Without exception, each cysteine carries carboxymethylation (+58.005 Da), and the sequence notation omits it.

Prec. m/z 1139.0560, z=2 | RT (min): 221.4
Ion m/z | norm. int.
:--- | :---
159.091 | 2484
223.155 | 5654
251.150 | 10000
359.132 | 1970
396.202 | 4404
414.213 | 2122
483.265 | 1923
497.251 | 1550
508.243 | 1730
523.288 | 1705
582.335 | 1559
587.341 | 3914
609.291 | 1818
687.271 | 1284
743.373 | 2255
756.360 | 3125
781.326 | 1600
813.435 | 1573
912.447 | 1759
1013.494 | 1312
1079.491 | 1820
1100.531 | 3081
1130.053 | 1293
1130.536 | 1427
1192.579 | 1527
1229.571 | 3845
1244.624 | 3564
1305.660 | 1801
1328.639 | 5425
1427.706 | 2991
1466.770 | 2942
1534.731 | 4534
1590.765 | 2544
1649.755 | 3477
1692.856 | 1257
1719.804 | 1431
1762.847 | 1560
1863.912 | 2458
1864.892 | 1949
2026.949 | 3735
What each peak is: y6 at 781.326; y9 at 1079.491; y10 at 1192.579; y11 at 1305.660; y14 at 1534.731; y15 at 1649.755; y16 at 1762.847; y18 at 2026.949; b2 at 251.150; b3 at 414.213; b6 at 743.373; b3-H2O at 396.202; b4-H2O at 497.251; a2 at 223.155; precursor-H2O²⁺ at 1130.053; precursor-NH3²⁺ at 1130.536
ID: HLYTLDGGDIINALCFSPNR, probable, 90%
Modifications: only the fixed ones | Error: +3.5 ppm | Intensity explained: 46% | Cleavages seen: 9 of 19 | Observed mass: 2276.097 Da | Order not shown by the fragments: H1-L2, G7-D9, N12-L14, C15-R20

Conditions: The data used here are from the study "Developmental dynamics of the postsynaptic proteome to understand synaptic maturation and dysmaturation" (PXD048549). Organisms in this study: Callithrix jacchus and Mus musculus. Recorded for this sample: health: normal; time: adult; extract: postsynaptic density fraction. The protein sample was treated with trypsin for digestion. Acquired on Q Exactive HF-X with HCD.